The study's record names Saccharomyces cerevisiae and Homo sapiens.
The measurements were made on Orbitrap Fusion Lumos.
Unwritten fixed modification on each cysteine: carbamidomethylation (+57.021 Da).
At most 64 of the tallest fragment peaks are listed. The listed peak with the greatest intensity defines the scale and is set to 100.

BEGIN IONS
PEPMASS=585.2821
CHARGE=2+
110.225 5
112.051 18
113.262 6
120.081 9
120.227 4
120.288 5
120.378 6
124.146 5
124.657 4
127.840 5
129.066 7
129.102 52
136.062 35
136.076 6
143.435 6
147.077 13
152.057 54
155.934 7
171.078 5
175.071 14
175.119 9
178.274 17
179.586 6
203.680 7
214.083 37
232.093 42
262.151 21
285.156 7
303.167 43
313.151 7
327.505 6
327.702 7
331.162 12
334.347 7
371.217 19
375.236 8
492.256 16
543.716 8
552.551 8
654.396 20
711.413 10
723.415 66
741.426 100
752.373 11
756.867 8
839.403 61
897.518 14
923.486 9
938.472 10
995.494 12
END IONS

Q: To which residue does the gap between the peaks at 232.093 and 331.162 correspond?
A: Observed 99.069, residue mass 99.068, matched to valine (V).

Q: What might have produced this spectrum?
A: SSGVSS[+79.9663]PLLSR, secure

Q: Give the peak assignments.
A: 175.12 [y1+ +R], 262.15 [y2+ +S], 375.24 [y3+ +L], 752.37 [y6+ +S[+79.9663]PL], 839.40 [y7+ +S], 938.47 [y8+ +V], 995.49 [y9+ +G], 175.07 [b2+ +SS], 232.09 [b3+ +G], 331.16 [b4+ +V], 654.40 [y6-H3PO4+], 327.70 [y6-H3PO4++], 741.43 [y7-H3PO4+], 371.22 [y7-H3PO4++], 897.52 [y9-H3PO4+], 214.08 [b3-H2O+], 313.15 [b4-H2O+], 147.08 [a2+], 303.17 [a4+]

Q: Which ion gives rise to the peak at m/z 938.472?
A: At m/z 938.472 the ion is y8+, which denotes the last 8 residues (VSSPLLSR), charge 1+.

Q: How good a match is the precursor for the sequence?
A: Calculated m/z: 585.2817; error: +0.6 ppm.